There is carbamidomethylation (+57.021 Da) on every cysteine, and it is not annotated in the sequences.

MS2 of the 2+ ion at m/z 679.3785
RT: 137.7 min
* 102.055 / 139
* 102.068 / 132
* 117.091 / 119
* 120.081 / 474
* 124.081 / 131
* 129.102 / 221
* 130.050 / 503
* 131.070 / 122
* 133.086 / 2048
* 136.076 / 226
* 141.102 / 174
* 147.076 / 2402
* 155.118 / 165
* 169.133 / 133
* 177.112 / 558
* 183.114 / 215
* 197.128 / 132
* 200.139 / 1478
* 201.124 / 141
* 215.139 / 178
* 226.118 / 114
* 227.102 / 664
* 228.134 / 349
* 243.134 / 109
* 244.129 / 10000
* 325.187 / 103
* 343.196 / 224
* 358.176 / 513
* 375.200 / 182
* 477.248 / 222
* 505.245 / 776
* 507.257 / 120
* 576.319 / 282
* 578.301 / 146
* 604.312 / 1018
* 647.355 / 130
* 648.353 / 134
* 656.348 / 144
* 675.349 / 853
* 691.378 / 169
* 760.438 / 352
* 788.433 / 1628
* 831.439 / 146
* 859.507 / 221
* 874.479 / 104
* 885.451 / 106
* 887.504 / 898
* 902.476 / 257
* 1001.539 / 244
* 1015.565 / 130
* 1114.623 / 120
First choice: NIPPYFVALVPQ (prob. 0.99)
Elemental formula: C67H100N14O16
Theoretical neutral mass: 1356.7442 Da
Mass error: -1.3 ppm
Explained intensity: 70%
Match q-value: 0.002
Organism: Homo sapiens
Precursor neutral mass: 1356.742 Da
Cleavage: one end was not made by the enzyme
Residues whose order the peaks leave open: N1-I2, P4-V7
Fragment assignments:
147.076 → y1 +Q
244.129 → y2 +P
343.196 → y3 +V
228.134 → b2 +NI
325.187 → b3 +P
831.439 → b7
902.476 → b8 +A
1015.565 → b9 +L
1114.623 → b10 +V
130.050 → y1-NH3
226.118 → y2-H2O
227.102 → y2-NH3
885.451 → b8-NH3
200.139 → a2
874.479 → a8
169.133 → internal VP-CO
197.128 → internal VP
358.176 → internal PPY
505.245 → internal PPYF
507.257 → internal PYFV
604.312 → internal PPYFV
675.349 → internal PPYFVA
691.378 → internal PYFVAL
120.081 → Imm-F
136.076 → Imm-Y

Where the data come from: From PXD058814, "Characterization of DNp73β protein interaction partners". Sample from Homo sapiens. Recorded for this sample: strain: Saos-2; material: cells; genotype: adenoviral overexpression of DNp73beta; extract: co-immunoprecipitate. Proteins were subjected to digestion with trypsin. Precursors were fragmented using HCD; instrument: Q Exactive HF.